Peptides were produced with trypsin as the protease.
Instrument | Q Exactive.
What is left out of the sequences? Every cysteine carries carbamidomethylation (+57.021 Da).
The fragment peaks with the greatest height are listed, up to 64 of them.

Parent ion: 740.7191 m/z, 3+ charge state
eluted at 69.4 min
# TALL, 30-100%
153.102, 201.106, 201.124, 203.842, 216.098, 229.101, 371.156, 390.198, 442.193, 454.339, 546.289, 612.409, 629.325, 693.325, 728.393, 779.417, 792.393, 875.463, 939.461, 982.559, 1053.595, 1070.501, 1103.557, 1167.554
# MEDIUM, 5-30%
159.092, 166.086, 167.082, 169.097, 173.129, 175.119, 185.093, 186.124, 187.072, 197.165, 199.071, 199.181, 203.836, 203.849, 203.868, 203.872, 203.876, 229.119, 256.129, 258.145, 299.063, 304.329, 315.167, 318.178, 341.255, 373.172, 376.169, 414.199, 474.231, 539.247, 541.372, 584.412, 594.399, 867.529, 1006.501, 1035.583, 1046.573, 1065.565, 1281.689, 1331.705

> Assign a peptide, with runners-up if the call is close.
KVIISAPSADAPMFVM(+15.99)GVNEK
Posterior probability: 99%
Runners-up: nothing close

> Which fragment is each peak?
* 167.082 = internal PS-H2O
* 169.097 = internal AP
* 173.129 = internal IS-CO
* 185.093 = internal PS
* 187.072 = internal AD
* 201.106 = internal PM-CO
* 201.124 = internal IS
* 229.101 = internal PM
* 256.129 = internal SAP
* 258.145 = y2-H2O
* 341.255 = b3
* 371.156 = internal PSAD
* 373.172 = y3-NH3
* 376.169 = internal PMF
* 390.198 = y3
* 442.193 = internal PSADA
* 454.339 = b4
* 539.247 = internal PSADAP
* 541.372 = b5
* 546.289 = y5
* 584.412 = a6
* 594.399 = b6-H2O
* 612.409 = b6
* 629.325 = y6-CH4SO
* 693.325 = y6
* 728.393 = y7-CH4SO
* 792.393 = y7
* 867.529 = b9
* 875.463 = y8-CH4SO
* 939.461 = y8
* 982.559 = b10
* 1006.501 = y9-CH4SO
* 1035.583 = b11-H2O
* 1053.595 = b11
* 1070.501 = y9
* 1103.557 = y10-CH4SO
* 1167.554 = y10
* 1281.689 = b13

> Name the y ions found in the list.
y3, y5, y6, y7, y8, y9 and y10.